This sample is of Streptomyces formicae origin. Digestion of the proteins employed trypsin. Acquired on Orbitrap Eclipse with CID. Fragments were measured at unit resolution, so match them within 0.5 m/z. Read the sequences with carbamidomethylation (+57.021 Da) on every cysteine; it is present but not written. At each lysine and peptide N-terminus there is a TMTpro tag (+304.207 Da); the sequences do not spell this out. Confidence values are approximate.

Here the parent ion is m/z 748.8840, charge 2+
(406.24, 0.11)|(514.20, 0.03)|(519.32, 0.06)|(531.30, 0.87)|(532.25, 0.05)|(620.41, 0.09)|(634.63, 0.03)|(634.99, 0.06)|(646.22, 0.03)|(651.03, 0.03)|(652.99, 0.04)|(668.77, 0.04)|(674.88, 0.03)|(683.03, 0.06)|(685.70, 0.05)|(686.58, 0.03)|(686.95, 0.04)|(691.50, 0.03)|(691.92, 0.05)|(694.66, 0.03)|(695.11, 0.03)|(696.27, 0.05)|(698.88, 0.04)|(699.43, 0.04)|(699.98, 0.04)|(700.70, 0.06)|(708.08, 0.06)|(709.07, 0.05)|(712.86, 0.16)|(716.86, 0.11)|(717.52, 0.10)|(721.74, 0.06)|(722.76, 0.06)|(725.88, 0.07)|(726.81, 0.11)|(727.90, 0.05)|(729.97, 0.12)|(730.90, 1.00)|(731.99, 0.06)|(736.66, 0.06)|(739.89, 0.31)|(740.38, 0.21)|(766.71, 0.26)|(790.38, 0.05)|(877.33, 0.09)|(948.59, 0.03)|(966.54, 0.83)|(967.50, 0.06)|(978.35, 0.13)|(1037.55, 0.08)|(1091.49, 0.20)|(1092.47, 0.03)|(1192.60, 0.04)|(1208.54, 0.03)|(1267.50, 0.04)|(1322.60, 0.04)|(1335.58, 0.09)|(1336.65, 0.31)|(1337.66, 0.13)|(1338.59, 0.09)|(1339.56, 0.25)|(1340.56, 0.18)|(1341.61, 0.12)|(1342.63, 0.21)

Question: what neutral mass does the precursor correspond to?
Neutral mass = 2 × (m/z − 1.00728) = 1495.753 Da.

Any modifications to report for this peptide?
None to report.

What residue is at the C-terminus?
Residue: arginine (R).

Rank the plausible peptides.
* TLTSGSDAGNNR (99%)

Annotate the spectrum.
531.30 is y5, 966.54 is b7, 739.89 is parent-H2O++, 1091.49 is y11, 978.35 is y10, 406.24 is b1, 877.33 is y9, 620.41 is b3, 1037.55 is b8, 519.32 is b2, 967.50 is b7 isotope, 790.38 is y8, 532.25 is y5 isotope, 1322.60 is b11, 646.22 is y6, 514.20 is y5-NH3, 948.59 is b7-H2O, 1208.54 is b10, 1092.47 is y11 isotope

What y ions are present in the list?
y5, y6, y8, y9, y10 and y11.

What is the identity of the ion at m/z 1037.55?
Assignment for m/z 1037.55: b8, i.e. the first 8 residues (TLTSGSDA), charge 1+.

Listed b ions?
b1, b2, b3, b7, b8, b10 and b11.